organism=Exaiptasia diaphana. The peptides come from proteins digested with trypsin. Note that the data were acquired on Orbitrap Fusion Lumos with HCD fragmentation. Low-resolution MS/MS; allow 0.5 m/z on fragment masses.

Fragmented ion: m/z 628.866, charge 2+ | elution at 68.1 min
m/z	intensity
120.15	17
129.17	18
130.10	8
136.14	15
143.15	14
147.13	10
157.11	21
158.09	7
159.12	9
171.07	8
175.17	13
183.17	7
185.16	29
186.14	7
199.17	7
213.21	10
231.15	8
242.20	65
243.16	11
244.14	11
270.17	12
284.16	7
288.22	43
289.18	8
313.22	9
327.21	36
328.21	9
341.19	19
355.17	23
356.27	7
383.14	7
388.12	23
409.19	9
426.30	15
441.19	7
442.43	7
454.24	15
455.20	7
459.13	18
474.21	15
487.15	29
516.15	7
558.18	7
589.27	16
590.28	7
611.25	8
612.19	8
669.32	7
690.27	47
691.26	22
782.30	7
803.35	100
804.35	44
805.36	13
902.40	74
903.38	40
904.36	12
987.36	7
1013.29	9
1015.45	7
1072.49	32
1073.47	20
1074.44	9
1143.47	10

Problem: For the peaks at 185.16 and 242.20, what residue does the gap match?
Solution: Gap: 57.04 | Match: glycine (G) | Residue mass: 57.02

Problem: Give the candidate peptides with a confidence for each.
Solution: LAGLVLTDADLR
Confidence: very high, 99%

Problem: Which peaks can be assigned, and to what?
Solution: 175.17 y1 +R; 288.22 y2 +L; 474.21 y4 +AD; 589.27 y5 +D; 690.27 y6 +T; 803.35 y7 +L; 902.40 y8 +V; 1015.45 y9 +L; 1072.49 y10 +G; 1143.47 y11 +A; 185.16 b2 +LA; 242.20 b3 +G; 355.17 b4 +L; 454.24 b5 +V; 270.17 y2-H2O; 157.11 a2; 327.21 a4; 426.30 a5; 356.27 b4 isotope; 590.28 y5 isotope; 691.26 y6 isotope; 804.35 y7 isotope; 903.38 y8 isotope; 1073.47 y10 isotope

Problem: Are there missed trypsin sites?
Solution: Zero missed sites.

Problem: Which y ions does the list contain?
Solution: y1, y2, y4, y5, y6, y7, y8, y9, y10 and y11.

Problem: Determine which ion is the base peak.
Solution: The signal at m/z 803.35 corresponds to y7, namely the last 7 residues (LTDADLR), charge 1+.

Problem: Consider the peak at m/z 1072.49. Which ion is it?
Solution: The peak at m/z 1072.49 is y10: the last 10 residues (GLVLTDADLR), charge 1+.